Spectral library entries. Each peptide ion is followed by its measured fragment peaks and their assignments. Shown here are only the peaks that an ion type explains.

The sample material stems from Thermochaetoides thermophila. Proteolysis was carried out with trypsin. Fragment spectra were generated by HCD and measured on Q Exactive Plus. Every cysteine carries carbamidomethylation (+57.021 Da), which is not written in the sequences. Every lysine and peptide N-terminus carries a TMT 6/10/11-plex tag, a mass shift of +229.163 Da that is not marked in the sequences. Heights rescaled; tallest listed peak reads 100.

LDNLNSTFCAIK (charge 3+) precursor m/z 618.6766
120.080(54%) immonium F; 133.043(15%) immonium C(cam); 204.080(9%) int CA-CO; 230.170(15%) whole tag;
232.074(9%) int CA; 308.105(5%) int FC; 343.252(5%) b1; 360.716(4%) y4++;
376.274(100%) y1; 379.143(3%) int FCA; 458.279(14%) b2; 476.258(12%) y6-NH3++;
489.358(84%) y2; 544.327(3%) a3; 560.395(85%) y3; 572.322(55%) b3;
657.413(11%) a4; 685.406(57%) b4; 720.426(76%) y4; 799.449(44%) b5;
858.483(5%) a6; 867.493(34%) y5; 886.480(24%) b6; 959.535(7%) a7;
968.543(4%) y6; 969.518(42%) b7-H2O; 987.529(27%) b7; 1106.600(3%) a8;
1116.584(4%) b8-H2O; 1117.586(4%) b8-H2O iso1; 1134.597(11%) b8
How sure: almost certain, 99%